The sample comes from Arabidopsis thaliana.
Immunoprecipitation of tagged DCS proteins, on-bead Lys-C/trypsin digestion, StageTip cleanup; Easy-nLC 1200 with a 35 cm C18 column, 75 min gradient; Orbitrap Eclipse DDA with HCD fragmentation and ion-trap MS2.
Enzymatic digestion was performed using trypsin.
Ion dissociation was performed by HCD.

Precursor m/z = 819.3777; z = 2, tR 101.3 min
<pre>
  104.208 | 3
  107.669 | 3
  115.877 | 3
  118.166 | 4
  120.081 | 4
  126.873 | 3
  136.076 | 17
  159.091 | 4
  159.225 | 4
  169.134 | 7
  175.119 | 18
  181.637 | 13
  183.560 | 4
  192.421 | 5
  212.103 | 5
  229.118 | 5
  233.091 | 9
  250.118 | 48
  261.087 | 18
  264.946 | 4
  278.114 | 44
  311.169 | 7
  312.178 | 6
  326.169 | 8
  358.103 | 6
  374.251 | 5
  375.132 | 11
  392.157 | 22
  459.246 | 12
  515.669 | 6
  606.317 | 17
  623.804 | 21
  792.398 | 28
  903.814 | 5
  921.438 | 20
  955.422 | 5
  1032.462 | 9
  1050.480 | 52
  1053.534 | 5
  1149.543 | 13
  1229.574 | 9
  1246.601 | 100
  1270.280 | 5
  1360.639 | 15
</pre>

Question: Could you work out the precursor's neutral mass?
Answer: 1636.741 Da, where the mass equals 2 times (m/z − 1.00728).

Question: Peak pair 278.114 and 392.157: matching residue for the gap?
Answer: It works out to 114.043, which fits asparagine (N) (residue mass 114.043).

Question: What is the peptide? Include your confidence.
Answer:
* NYNPVEEWFFHR [0.99]

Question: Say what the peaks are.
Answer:
ion	m/z
imm(F)	120.081
imm(Y)	136.076
imm(W)	159.091
y1	175.119
int(NP)	212.103
int(VE)	229.118
a2	250.118
b2-NH3	261.087
b2	278.114
int(NPV)	311.169
y2	312.178
int(PVE)	326.169
b3-NH3	375.132
b3	392.157
y3	459.246
y4	606.317
y9++	623.804
y5	792.398
y6	921.438
y7	1050.480
y8	1149.543
y9-NH3	1229.574
y9	1246.601
y10	1360.639

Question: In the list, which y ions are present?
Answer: y1, y2, y3, y4, y5, y6, y7, y8, y9 and y10.